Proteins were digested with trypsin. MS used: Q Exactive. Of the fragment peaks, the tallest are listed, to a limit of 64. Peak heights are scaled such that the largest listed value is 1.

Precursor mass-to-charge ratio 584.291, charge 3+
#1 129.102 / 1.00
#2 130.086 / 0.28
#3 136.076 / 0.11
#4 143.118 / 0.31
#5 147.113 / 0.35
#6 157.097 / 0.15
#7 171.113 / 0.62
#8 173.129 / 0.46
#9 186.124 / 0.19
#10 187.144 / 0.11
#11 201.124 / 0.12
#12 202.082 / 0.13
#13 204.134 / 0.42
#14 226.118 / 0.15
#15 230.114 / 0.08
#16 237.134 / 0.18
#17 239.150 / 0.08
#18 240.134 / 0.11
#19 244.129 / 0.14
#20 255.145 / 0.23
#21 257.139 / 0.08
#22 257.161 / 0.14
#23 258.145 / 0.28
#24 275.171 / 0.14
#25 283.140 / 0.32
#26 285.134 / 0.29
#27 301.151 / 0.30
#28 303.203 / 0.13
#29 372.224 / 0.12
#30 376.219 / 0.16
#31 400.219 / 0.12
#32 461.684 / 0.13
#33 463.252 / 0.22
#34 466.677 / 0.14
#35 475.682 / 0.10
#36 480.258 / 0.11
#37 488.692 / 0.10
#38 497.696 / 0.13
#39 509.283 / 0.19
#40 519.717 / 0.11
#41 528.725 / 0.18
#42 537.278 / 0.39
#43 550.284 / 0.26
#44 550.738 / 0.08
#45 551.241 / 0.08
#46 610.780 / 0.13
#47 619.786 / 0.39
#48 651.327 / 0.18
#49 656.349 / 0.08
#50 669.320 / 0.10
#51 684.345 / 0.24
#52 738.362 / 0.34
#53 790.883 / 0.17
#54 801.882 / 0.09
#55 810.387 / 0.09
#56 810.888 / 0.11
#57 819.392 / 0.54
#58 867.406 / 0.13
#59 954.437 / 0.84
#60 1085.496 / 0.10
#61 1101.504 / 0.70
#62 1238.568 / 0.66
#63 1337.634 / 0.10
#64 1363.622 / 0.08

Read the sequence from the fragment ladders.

Precursor m/z 584.291 at 3+ works out to 1749.851 Da neutral mass.

The y ions, taken from the C-terminus, build up from water plus a proton (19.018):
y1 147.113: +128.095 = K
y2 275.171: +128.058 = Q
y3 376.219: +101.048 = T
y4 463.252: +87.033 = S
y5 550.284: +87.032 = S
y6 651.327: +101.043 = T
y7 738.362: +87.035 = S
y8 867.406: +129.044 = E
y9 954.437: +87.031 = S
y10 1101.504: +147.067 = F
y11 1238.568: +137.064 = H
y12 1337.634: +99.066 = V
Spacing between the final y ion and MH+: 413.22 = an unresolved gap

These singly charged ions give only part of the sequence: [gap 413.22]VHFSESTSSTQK.

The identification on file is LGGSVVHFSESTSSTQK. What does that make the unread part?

LGGSV accounts for the 413.22 gap (calc. 413.227).
The whole peptide comes to 1749.853 Da, against 1749.851 measured.

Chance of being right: 99%
Annotated peaks: 147.113 = y(1), 275.171 = y(2), 376.219 = y(3), 463.252 = y(4), 550.284 = y(5), 651.327 = y(6), 738.362 = y(7), 867.406 = y(8), 954.437 = y(9), 1101.504 = y(10), 1238.568 = y(11), 619.786 = y(11)^2+, 1337.634 = y(12), 669.320 = y(12)^2+, 790.883 = y(15)^2+, 819.392 = y(16)^2+, 171.113 = b(2), 129.102 = y(1)-H2O, 130.086 = y(1)-NH3, 257.161 = y(2)-H2O, 258.145 = y(2)-NH3, 610.780 = y(11)-H2O^2+, 810.387 = y(16)-H2O^2+, 143.118 = a(2), 202.082 = int GGS, 226.118 = int GSV-H2O, 230.114 = int TQ, 237.134 = int VH, 244.129 = int GSV, 257.139 = int HF-CO, 285.134 = int HF, 301.151 = int GGSV, 810.888 = y(16)-H2O^2+ isotope